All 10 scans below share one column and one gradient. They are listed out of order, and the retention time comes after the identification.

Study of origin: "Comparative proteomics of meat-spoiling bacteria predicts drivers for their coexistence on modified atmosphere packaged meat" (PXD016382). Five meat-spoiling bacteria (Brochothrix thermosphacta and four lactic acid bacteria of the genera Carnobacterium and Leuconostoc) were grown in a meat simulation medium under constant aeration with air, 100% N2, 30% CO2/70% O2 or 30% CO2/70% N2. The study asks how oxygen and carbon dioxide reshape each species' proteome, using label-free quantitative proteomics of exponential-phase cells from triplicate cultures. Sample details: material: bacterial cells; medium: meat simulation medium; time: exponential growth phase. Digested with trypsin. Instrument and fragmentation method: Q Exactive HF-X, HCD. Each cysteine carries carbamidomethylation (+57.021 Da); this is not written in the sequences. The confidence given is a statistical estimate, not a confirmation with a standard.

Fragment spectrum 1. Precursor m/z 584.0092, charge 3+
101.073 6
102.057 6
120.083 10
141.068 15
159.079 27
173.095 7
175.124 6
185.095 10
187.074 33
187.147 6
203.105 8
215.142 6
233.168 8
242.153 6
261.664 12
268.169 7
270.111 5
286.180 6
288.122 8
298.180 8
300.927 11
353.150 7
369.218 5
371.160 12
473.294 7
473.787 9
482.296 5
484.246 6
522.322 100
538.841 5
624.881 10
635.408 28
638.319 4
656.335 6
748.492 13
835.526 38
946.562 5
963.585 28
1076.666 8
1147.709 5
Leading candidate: GETTLTAIQSLLPHLR
Confidence: 99%
Peak annotations:
101.073,imm(Q)
102.057,imm(E)
159.079,a(2)+
173.095,internal-TA
185.095,internal-TT-H2O
187.074,b(2)+
187.147,internal-TL-CO
203.105,internal-TT
215.142,internal-TL
242.153,internal-IQ
261.664,y(4)++
268.169,internal-LTA-H2O
270.111,b(3)-H2O+
286.180,internal-LTA
288.122,b(3)+
371.160,b(4)-H2O+
473.294,y(8)-H2O++
473.787,y(8)-NH3++
482.296,y(8)++
484.246,b(5)-H2O+
522.322,y(4)+
538.841,y(9)++
624.881,y(11)++
635.408,y(5)+
656.335,b(7)-H2O+
748.492,y(6)+
835.526,y(7)+
946.562,y(8)-NH3+
963.585,y(8)+
1076.666,y(9)+
1147.709,y(10)+
RT: 61.4 min

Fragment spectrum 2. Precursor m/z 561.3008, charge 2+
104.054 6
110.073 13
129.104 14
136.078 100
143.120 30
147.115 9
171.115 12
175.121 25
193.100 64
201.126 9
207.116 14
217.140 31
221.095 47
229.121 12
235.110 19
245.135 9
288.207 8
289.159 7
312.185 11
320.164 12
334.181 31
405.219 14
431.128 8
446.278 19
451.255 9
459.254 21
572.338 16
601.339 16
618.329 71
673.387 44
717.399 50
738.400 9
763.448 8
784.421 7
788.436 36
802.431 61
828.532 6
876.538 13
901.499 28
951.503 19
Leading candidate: GYVETLFHR
Confidence: 99%
Peak annotations:
110.073,imm(H)
136.078,imm(Y)
175.121,y(1)+
193.100,a(2)+
201.126,internal-VE-CO
221.095,b(2)+
229.121,internal-VE
312.185,y(2)+
320.164,b(3)+
451.255,y(7)++
459.254,y(3)+
572.338,y(4)+
673.387,y(5)+
784.421,y(6)-H2O+
802.431,y(6)+
901.499,y(7)+
Another precursor seems to contribute: GIYAVGDITGR, 2+, precursor 561.31. Ions: b(2)+ 171.115, b(3)+ 334.181, b(4)+ 405.219, y(4)+ 446.278, y(6)+ 618.329, y(7)+ 717.399, y(8)+ 788.436, y(9)+ 951.503
RT: 45.3 min

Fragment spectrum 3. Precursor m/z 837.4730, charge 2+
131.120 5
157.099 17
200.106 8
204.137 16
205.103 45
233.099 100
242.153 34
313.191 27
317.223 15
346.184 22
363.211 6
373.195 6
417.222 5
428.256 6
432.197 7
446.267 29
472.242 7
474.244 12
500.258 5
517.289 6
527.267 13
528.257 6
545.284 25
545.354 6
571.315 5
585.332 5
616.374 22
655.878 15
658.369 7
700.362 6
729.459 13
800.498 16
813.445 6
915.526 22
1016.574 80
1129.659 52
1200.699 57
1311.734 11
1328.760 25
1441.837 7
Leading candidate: TMIQAITDALAVELGK
Confidence: 99%
Peak annotations:
200.106,internal-QA
204.137,y(2)+
205.103,a(2)+
233.099,b(2)+
242.153,internal-IQ
313.191,internal-IQA
317.223,y(3)+
346.184,b(3)+
373.195,internal-MIQ
428.256,y(4)-H2O+
446.267,y(4)+
474.244,b(4)+
517.289,a(5)+
527.267,b(5)-H2O+
528.257,b(5)-NH3+
545.284,b(5)+
616.374,y(6)+
655.878,y(13)-H2O++
658.369,b(6)+
729.459,y(7)+
800.498,y(8)+
915.526,y(9)+
1016.574,y(10)+
1129.659,y(11)+
1200.699,y(12)+
1311.734,y(13)-NH3+
1328.760,y(13)+
1441.837,y(14)+
RT: 69.3 min

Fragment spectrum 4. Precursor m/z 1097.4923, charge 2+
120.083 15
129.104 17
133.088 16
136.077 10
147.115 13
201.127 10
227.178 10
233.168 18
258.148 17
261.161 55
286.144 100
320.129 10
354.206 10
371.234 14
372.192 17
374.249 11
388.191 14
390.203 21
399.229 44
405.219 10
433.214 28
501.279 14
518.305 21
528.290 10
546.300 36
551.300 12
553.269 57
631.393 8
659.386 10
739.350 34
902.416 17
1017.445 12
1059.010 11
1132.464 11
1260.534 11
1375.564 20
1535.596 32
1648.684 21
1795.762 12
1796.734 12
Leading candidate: GDILFLCDQDDYWYENK
Confidence: 99%
Peak annotations:
120.083,imm(F)
129.104,y(1)-H2O+
136.077,imm(Y)
147.115,y(1)+
227.178,internal-IL
258.148,a(3)+
261.161,y(2)+
286.144,b(3)+
371.234,a(4)+
372.192,y(3)-H2O+
374.249,internal-ILF
390.203,y(3)+
399.229,b(4)+
518.305,a(5)+
528.290,b(5)-H2O+
546.300,b(5)+
553.269,y(4)+
631.393,a(6)+
659.386,b(6)+
739.350,y(5)+
902.416,y(6)+
1017.445,y(7)+
1132.464,y(8)+
1260.534,y(9)+
1375.564,y(10)+
1535.596,y(11)+
1648.684,y(12)+
1795.762,y(13)+
RT: 59.1 min

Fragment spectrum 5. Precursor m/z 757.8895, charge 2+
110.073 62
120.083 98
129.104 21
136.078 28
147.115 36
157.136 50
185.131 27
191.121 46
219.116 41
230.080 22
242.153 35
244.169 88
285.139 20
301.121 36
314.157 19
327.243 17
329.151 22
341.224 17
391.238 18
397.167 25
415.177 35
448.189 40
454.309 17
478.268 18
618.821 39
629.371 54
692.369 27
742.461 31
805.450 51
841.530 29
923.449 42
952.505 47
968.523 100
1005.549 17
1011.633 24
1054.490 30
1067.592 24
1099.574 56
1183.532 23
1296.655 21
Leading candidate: FANDVYLDVSFPK
Confidence: 99%
Peak annotations:
120.083,imm(F)
129.104,y(1)-H2O+
136.078,imm(Y)
147.115,y(1)+
191.121,a(2)+
219.116,b(2)+
230.080,internal-ND
244.169,y(2)+
301.121,internal-AND
329.151,internal-NDV
391.238,y(3)+
448.189,b(4)+
478.268,y(4)+
692.369,y(6)+
805.450,y(7)+
968.523,y(8)+
1067.592,y(9)+
1296.655,y(11)+
RT: 55.9 min

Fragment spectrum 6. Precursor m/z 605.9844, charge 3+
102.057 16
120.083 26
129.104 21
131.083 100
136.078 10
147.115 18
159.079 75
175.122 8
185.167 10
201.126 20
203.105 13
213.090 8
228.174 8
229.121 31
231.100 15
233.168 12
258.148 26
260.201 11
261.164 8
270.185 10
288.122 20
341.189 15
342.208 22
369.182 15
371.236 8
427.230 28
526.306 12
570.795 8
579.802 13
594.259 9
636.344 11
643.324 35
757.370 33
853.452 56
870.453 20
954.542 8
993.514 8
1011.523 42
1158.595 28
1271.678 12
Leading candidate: SAETGVLFGTPTEHEIK
Confidence: 99%
Peak annotations:
102.057,imm(E)
120.083,imm(F)
129.104,y(1)-H2O+
131.083,a(2)+
147.115,y(1)+
159.079,b(2)+
203.105,internal-ET-CO
213.090,internal-ET-H2O
231.100,internal-ET
233.168,internal-LF-CO
258.148,internal-TGV
260.201,y(2)+
261.164,internal-LF
270.185,internal-GVL
288.122,b(3)+
371.236,y(3)-H2O+
427.230,y(7)++
526.306,y(4)+
570.795,y(10)-H2O++
579.802,y(10)++
594.259,internal-PTEHE
636.344,y(11)++
853.452,y(7)+
993.514,y(9)-H2O+
1011.523,y(9)+
1158.595,y(10)+
1271.678,y(11)+
RT: 44.7 min

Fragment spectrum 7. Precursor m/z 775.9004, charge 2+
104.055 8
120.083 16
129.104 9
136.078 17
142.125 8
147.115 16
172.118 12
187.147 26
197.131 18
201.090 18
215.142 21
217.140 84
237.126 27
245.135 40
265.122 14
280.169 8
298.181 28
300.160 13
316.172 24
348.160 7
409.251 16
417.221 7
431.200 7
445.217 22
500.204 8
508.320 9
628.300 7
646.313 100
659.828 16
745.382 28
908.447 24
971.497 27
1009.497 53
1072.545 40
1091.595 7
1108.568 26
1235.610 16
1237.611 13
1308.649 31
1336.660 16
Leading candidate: ITTYTGNYEVYVK
Confidence: 99%
Peak annotations:
129.104,y(1)-H2O+
136.078,imm(Y)
147.115,y(1)+
187.147,a(2)+
197.131,b(2)-H2O+
215.142,b(2)+
298.181,b(3)-H2O+
409.251,y(3)+
508.320,y(4)+
659.828,y(11)-H2O++
971.497,y(8)+
1072.545,y(9)+
1235.610,y(10)+
1336.660,y(11)+
RT: 45.1 min

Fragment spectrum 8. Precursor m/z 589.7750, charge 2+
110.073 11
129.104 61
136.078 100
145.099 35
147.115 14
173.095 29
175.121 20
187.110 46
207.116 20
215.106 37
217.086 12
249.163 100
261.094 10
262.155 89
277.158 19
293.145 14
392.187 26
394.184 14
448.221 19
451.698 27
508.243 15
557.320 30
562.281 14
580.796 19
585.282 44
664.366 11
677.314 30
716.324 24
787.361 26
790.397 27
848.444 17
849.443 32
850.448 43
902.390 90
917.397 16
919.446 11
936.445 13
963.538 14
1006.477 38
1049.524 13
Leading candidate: YIDAMHADSR
Confidence: 99%
Peak annotations:
110.073,imm(H)
136.078,imm(Y)
175.121,y(1)+
249.163,a(2)+
262.155,y(2)+
277.158,b(2)+
293.145,y(5)++
392.187,b(3)+
394.184,y(7)++
448.221,y(4)+
451.698,y(8)++
508.243,y(9)++
585.282,y(5)+
716.324,y(6)+
787.361,y(7)+
902.390,y(8)+
917.397,b(8)+
RT: 30.1 min

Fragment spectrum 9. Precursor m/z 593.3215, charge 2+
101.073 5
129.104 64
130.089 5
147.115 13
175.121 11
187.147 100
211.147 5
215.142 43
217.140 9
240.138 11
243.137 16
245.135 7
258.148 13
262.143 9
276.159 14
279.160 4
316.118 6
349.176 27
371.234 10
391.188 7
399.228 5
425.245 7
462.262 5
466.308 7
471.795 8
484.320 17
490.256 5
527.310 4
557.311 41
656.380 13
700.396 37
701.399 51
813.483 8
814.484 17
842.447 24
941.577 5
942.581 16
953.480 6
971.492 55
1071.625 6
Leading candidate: TIEGEVPLGDR
Confidence: 90%
Peak annotations:
175.121,y(1)+
187.147,a(2)+
211.147,internal-PL
215.142,b(2)+
279.160,y(5)++
316.118,internal-EGE
557.311,y(5)+
656.380,y(6)+
842.447,y(8)+
953.480,y(9)-H2O+
971.492,y(9)+
Another precursor seems to contribute: IEKLPIVDEK, 2+, precursor 592.36. Ions: y(1)+ 147.115, b(2)+ 243.137, y(2)+ 276.159, b(3)+ 371.234, y(3)+ 391.188, b(4)+ 484.320, y(4)+ 490.256, y(6)+ 700.396, y(7)+ 813.483, y(8)+ 941.577
RT: 40.2 min

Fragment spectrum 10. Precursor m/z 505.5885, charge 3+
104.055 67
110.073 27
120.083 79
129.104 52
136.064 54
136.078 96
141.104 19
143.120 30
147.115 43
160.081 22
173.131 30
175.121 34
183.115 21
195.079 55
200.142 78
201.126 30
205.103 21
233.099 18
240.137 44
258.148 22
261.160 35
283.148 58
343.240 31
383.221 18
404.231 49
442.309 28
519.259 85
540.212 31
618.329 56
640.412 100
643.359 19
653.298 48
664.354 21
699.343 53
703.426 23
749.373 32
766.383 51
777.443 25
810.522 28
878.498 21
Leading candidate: SEHADILMVDTAGR
Confidence: 99%
Peak annotations:
104.055,imm(M)
110.073,imm(H)
175.121,y(1)+
404.231,y(4)+
519.259,y(5)+
540.212,b(5)+
618.329,y(6)+
653.298,b(6)+
749.373,y(7)+
766.383,b(7)+
RT: 43.2 min